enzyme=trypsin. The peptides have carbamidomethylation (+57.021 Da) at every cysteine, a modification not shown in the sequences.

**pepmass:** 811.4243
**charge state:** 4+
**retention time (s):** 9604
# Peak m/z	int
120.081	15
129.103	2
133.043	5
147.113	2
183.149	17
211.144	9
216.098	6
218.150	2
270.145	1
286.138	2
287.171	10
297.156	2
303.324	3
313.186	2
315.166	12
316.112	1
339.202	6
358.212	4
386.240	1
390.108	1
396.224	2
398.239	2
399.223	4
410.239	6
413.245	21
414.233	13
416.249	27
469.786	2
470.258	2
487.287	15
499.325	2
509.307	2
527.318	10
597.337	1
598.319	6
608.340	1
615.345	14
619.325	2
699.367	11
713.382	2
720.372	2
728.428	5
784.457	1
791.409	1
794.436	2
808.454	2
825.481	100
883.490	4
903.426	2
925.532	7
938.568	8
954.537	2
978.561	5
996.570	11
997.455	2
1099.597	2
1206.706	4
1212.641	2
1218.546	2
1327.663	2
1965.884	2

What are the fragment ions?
{"Imm-F": 120.081, "y1-H2O": 129.103, "Imm-C(cam)": 133.043, "y1": 147.113, "int PI-CO": 183.149, "int PI": 211.144, "b3": 216.098, "y2": 218.150, "int APT": 270.145, "int IGD": 286.138, "a4": 287.171, "b4-H2O": 297.156, "int IQA": 313.186, "b4": 315.166, "int AED": 316.112, "int PIQ": 339.202, "int PIF": 358.212, "a5": 386.240, "int DGGC": 390.108, "b5-H2O": 396.224, "y4-H2O": 398.239, "y4-NH3": 399.223, "int PIQA": 410.239, "y8^2": 413.245, "b5": 414.233, "y4": 416.249, "y9^2": 469.786, "y5-NH3": 470.258, "y5": 487.287, "a6": 499.325, "b6-H2O": 509.307, "b6": 527.318, "y6-H2O": 597.337, "y6-NH3": 598.319, "int PIQAPT": 608.340, "y6": 615.345, "int PIFFN": 619.325, "b8": 699.367, "int PIFFNT": 720.372, "y7": 728.428, "b9-H2O": 794.436, "y8-NH3": 808.454, "y8": 825.481, "b10": 925.532, "y9": 938.568, "b11-H2O": 978.561, "b11": 996.570, "b13": 1206.706, "y12": 1212.641, "y13": 1327.663}

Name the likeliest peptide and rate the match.
TGGVVIGDIIAPIFFNTAEDGGCIPIQAPTAK
Match confidence: 99%
Runners-up: none found

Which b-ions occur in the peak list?
b3, b4, b5, b6, b8, b10, b11 and b13.

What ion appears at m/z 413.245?
mz=413.245; ion=y8^2; description=the last 8 residues (PIQAPTAK), charge 2+

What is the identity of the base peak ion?
mz=825.481; ion=y8; description=the last 8 residues (PIQAPTAK), charge 1+

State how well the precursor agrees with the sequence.
The error is -0.4 ppm relative to the theoretical m/z of 811.4246.